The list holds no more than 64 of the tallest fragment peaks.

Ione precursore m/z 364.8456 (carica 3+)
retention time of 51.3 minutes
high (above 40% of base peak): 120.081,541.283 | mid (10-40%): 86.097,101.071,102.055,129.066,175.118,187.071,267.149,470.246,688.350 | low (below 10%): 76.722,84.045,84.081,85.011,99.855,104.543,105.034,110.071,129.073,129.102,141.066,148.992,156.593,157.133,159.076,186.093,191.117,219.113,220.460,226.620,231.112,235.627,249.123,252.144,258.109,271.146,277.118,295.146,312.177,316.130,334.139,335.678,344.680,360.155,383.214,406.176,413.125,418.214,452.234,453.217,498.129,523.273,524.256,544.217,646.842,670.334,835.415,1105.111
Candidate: AGEFFASAHR (0.99)
Molecular formula: C49H69N15O14
Intensity explained: 82%
Bonds covered: 8 of 9
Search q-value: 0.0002
Measured neutral mass: 1091.515 Da
Fragment assignments: immonium E-H2O = 84.045, a2 = 101.071, immonium E = 102.055, immonium H = 110.071, immonium F = 120.081, b2 = 129.066, int(AS-H2O) = 141.066, y2(2+) = 156.593, int(AS) = 159.076, y1 = 175.118, int(GE) = 187.071, int(FA-CO) = 191.117, int(FA) = 219.113, y4-H2O(2+) = 226.620, y4(2+) = 235.627, int(EF-CO) = 249.123, b3 = 258.109, y5(2+) = 271.146, int(EF) = 277.118, y2-NH3 = 295.146, y2 = 312.177, int(GEF-H2O) = 316.130, int(GEF) = 334.139, y6-H2O(2+) = 335.678, y6(2+) = 344.680, y3 = 383.214, y7(2+) = 418.214, y4-H2O = 452.234, y4-NH3 = 453.217, y4 = 470.246, y5-H2O = 523.273, y5-NH3 = 524.256, y5 = 541.283, y6-H2O = 670.334, y6 = 688.350, y7 = 835.415

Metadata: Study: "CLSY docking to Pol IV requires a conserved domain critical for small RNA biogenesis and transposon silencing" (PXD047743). Species sampled: Arabidopsis thaliana. The protease used was trypsin. Mass spectrometer: Q Exactive.